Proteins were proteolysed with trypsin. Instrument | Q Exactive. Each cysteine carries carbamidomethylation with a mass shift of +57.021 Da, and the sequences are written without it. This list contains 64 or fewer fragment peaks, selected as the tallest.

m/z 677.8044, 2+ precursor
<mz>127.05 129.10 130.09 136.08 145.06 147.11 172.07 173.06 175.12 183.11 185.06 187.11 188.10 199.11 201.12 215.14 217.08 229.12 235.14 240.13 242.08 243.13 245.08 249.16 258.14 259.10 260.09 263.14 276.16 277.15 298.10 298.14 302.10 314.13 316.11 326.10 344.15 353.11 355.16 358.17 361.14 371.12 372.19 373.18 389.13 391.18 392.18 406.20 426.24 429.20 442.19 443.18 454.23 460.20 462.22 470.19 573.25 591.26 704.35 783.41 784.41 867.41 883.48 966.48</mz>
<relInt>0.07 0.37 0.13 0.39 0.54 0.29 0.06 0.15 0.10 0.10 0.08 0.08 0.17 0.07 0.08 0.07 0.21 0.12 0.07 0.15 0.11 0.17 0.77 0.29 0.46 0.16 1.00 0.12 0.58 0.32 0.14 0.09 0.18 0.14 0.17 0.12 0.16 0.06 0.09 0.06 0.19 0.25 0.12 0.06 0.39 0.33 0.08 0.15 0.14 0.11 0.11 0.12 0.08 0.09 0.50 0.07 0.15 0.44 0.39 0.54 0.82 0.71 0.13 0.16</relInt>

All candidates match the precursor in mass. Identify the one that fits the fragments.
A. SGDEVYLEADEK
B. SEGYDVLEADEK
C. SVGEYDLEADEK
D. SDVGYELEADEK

A, i.e. SGDEVYLEADEK.

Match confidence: almost certain
Interpreted peaks: 127.05 -> b2-H2O | 129.10 -> y1-H2O | 130.09 -> y1-NH3 | 136.08 -> Imm-Y | 145.06 -> b2 | 147.11 -> y1 | 173.06 -> internal GD | 201.12 -> internal EV-CO | 215.14 -> internal LE-CO | 217.08 -> internal DE-CO | 229.12 -> internal EV | 235.14 -> internal VY-CO | 242.08 -> b3-H2O | 243.13 -> internal LE | 245.08 -> internal DE | 249.16 -> internal YL-CO | 258.14 -> y2-H2O | 260.09 -> b3 | 263.14 -> internal VY | 276.16 -> y2 | 277.15 -> internal YL | 298.10 -> internal EAD-H2O | 302.10 -> internal GDE | 316.11 -> internal EAD | 344.15 -> internal DEV | 361.14 -> a4 | 371.12 -> b4-H2O | 389.13 -> b4 | 391.18 -> y3 | 392.18 -> internal EVY | 406.20 -> internal YLE | 429.20 -> internal LEAD | 462.22 -> y4 | 470.19 -> b5-H2O | 573.25 -> y5-H2O | 591.26 -> y5 | 704.35 -> y6 | 867.41 -> y7 | 966.48 -> y8